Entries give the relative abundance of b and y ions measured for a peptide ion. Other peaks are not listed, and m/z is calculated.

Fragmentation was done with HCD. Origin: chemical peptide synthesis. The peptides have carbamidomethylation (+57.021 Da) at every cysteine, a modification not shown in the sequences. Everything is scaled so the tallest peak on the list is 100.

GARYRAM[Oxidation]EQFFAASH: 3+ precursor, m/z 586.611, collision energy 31
156.077 100% [y1]
243.109 30% [y2]
314.146 6% [y3]
385.183 5% [y4]
476.227 5% [b8^2]
532.251 5% [y5]
540.256 2% [b9^2]
613.790 8% [b10^2]
679.320 4% [y6]
687.325 9% [b11^2]
722.843 19% [b12^2]
758.362 32% [b13^2]
801.878 41% [b14^2]

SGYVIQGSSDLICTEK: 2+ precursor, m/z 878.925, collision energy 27
147.113 3% [y1]
276.155 3% [y2]
308.124 80% [b3]
377.203 8% [y3]
407.193 75% [b4]
520.277 26% [b5]
537.234 30% [y4]
619.290 6% [y11^2]
648.335 10% [b6]
650.318 10% [y5]
675.832 9% [y12^2]
705.357 3% [b7]
725.366 2% [y13^2]
763.402 7% [y6]
792.389 2% [b8]
878.429 23% [y7]
879.421 18% [b9]
965.461 13% [y8]
994.448 2% [b10]
1052.493 18% [y9]
1107.532 3% [b11]
1109.514 100% [y10]
1237.573 56% [y11]
1350.657 50% [y12]
1449.725 4% [y13]

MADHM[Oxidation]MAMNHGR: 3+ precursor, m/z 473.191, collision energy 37
175.119 53% [y1]
185.103 39% [y3^2]
203.085 27% [b2]
232.140 81% [y2]
242.125 11% [y4^2]
301.607 15% [b5^2]
307.645 12% [y5^2]
318.112 12% [b3]
343.164 12% [y6^2]
369.199 80% [y3]
408.684 6% [y7^2]
455.171 19% [b4]
483.242 100% [y4]
550.731 7% [y9^2]
602.206 35% [b5]
614.283 78% [y5]
685.320 80% [y6]
733.247 12% [b6]
804.284 15% [b7]
816.360 80% [y7]
963.396 11% [y8]

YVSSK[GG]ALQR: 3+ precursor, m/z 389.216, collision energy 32
175.119 23% [y1]
263.139 12% [b2]
303.178 28% [y2]
350.171 2% [b3]
365.222 8% [y5^2]
408.738 5% [y6^2]
416.262 45% [y3]
452.254 4% [y7^2]
487.299 100% [y4]
729.437 15% [y5]
816.469 8% [y6]
903.501 7% [y7]

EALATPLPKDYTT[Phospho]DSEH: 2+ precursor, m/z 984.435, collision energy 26
156.077 100% [y1]
201.087 23% [b2]
285.119 14% [y2]
314.171 44% [b3]
372.151 45% [y3]
385.208 39% [b4]
486.256 63% [b5]
487.178 28% [y4]
583.309 8% [b6]
636.743 11% [y10^2]
696.393 17% [b7]
741.811 58% [y12^2]
792.335 58% [y13^2]
827.853 17% [y14^2]
884.396 29% [y15^2]
919.914 16% [y16^2]
932.303 20% [y7]
1036.567 24% [b10]
1047.330 13% [y8]
1272.478 70% [y10]
1482.615 96% [y12]
1583.662 13% [y13]
1812.794 13% [b16]

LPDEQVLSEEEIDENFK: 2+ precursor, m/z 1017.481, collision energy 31
147.113 15% [y1]
211.144 15% [b2]
294.181 37% [y2]
326.171 36% [b3]
408.224 48% [y3]
455.214 49% [b4]
537.267 58% [y4]
583.272 76% [b5]
652.294 65% [y5]
682.341 100% [b6]
765.378 27% [y6]
795.425 25% [b7]
882.457 4% [b8]
894.420 23% [y7]
960.939 15% [y16^2]
1011.499 5% [b9]
1023.463 26% [y8]
1140.542 6% [b10]
1152.505 26% [y9]
1239.538 98% [y10]
1269.584 12% [b11]
1352.622 86% [y11]
1382.669 4% [b12]
1451.690 30% [y12]
1497.696 1% [b13]
1579.749 8% [y13]
1708.791 4% [y14]
1823.818 5% [y15]

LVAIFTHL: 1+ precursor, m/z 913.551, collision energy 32
213.160 29% [b2]
269.161 100% [y2]
284.197 73% [b3]
370.208 42% [y3]
517.277 34% [y4]
630.361 10% [y5]
701.398 14% [y6]
800.466 10% [y7]